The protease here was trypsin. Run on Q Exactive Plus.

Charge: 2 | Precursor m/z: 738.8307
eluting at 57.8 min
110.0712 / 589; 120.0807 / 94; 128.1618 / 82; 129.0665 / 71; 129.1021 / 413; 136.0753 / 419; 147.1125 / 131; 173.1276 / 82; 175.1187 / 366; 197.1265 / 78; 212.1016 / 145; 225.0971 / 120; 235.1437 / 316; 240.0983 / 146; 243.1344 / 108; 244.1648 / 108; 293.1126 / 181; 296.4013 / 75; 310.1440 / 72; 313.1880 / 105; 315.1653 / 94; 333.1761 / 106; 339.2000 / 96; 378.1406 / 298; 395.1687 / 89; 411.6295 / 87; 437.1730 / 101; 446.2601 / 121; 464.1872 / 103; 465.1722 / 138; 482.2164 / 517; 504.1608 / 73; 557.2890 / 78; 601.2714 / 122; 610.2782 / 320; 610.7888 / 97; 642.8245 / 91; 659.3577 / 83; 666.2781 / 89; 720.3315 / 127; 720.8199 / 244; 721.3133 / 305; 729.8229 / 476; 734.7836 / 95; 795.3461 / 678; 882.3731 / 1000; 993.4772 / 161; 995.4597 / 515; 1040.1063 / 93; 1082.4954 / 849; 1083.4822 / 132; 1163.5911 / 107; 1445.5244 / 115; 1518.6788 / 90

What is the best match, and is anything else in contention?
1) QEHSISPTDFC(cam)R, 0.99

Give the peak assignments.
175.1187 -> y1, 482.2164 -> y3, 795.3461 -> y6, 882.3731 -> y7, 1082.4954 -> y9, 610.2782 -> y10++, 395.1687 -> b3, 601.2714 -> y10-H2O++, 666.2781 -> y11-NH3++, 240.0983 -> b2-H2O, 378.1406 -> b3-NH3, 464.1872 -> b4-H2O, 465.1722 -> b4-NH3, 729.8229 -> precursor-H2O++, 225.0971 -> internal-HS, 110.0712 -> immonium H, 120.0807 -> immonium F

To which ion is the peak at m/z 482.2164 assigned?
The ion observed at m/z 482.2164 is y3. It represents the last 3 residues (FCR), charge 1+.

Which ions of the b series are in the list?
b3.

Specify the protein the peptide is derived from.
Mitochondrial Rho GTPase 1 (Rhot1, Q8BG51), residues 549 to 560.